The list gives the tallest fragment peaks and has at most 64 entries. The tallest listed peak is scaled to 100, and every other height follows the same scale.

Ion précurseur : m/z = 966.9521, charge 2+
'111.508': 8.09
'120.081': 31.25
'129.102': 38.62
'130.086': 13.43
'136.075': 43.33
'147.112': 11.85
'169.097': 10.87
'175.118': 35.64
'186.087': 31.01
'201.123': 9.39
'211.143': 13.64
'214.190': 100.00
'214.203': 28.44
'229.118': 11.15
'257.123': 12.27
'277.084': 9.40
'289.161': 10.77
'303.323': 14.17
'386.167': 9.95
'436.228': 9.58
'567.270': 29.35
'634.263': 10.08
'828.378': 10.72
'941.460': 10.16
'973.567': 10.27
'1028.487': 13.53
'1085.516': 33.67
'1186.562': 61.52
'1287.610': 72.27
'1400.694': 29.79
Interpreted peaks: 1287.610 (y11); 1186.562 (y10); 175.118 (y1); 1085.516 (y9); 120.081 (F immonium); 186.087 (b2); 1400.694 (y12); 567.270 (y4); 1028.487 (y8); 257.123 (b3); 289.161 (y2); 828.378 (y6); 941.460 (y7); 386.167 (b4); 436.228 (y3); 277.084 (int. EM[+15.9949]); 201.123 (int. SL)
Sequence: NAAEM[+15.9949]LTTGSLNFMFNR
How sure: 99%
PTMs: oxidation on M5
Mass error: +1.4 ppm
Matched intensity: 57%
Cleavages seen: 14 of 16
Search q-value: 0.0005

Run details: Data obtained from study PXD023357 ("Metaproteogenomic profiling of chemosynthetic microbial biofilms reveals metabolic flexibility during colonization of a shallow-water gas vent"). Proteins extracted in Laemmli buffer with DTT, sonication, 95 °C, then urea; SDS-PAGE in-gel tryptic digest; label-free nanoLC-MS/MS on C18 with Q Exactive HF, data-dependent top-20 HCD; X!Tandem search against metagenomes. Experimental condition: organism: microbial mat metagenome (Epsilon- and Gammaproteobacteria); material: filamentous microbial biofilm; setting: shallow-water marine gas vent, about 3 m depth; extract: total protein, Laemmli buffer and urea, in-gel trypsin digest; method: label-free nanoLC-MS/MS, C18, Q Exactive HF, data-dependent acquisition. The proteins had been digested by trypsin.